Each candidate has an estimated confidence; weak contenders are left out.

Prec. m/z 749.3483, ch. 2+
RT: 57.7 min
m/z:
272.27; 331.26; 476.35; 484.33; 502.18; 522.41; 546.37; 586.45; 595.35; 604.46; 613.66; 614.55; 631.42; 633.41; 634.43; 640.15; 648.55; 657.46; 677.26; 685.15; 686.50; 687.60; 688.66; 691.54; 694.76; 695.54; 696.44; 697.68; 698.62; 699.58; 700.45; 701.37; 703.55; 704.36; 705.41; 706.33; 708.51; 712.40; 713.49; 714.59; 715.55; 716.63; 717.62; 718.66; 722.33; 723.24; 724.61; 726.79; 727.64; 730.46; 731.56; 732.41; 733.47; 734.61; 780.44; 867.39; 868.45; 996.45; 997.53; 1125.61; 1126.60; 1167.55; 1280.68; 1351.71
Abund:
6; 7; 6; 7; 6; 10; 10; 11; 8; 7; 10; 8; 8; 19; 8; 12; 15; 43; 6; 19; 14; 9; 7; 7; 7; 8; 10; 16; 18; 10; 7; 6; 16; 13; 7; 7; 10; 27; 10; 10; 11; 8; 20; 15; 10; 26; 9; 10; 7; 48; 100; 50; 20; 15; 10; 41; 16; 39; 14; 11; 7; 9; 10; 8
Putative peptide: LASTEESM[Oxidation]C[Propionamide]QLAK
Reliability: more likely than not
Fragment assignments: 272.27 is b3 | 331.26 is y3 | 484.33 is b5-H2O | 502.18 is b5 | 631.42 is b6 | 633.41 is y5 | 634.43 is y5+i | 657.46 is y11^2 | 780.44 is y6 | 867.39 is y7 | 868.45 is y7+i | 996.45 is y8 | 997.53 is y8+i | 1125.61 is y9 | 1126.60 is y9+i | 1167.55 is b10 | 1280.68 is b11 | 1351.71 is b12

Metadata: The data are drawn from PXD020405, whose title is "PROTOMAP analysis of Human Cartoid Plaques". The sample was taken from Homo sapiens. Conditions of this sample: material: carotid atherosclerotic plaque tissue; clinical group: carotid atherosclerosis; method: SDS-PAGE in-gel tryptic digest, label-free LC-MS/MS; fraction: gel band 4. Protease: trypsin. The method of fragmentation was CID. The fragment scans are low resolution (about ±0.5 m/z).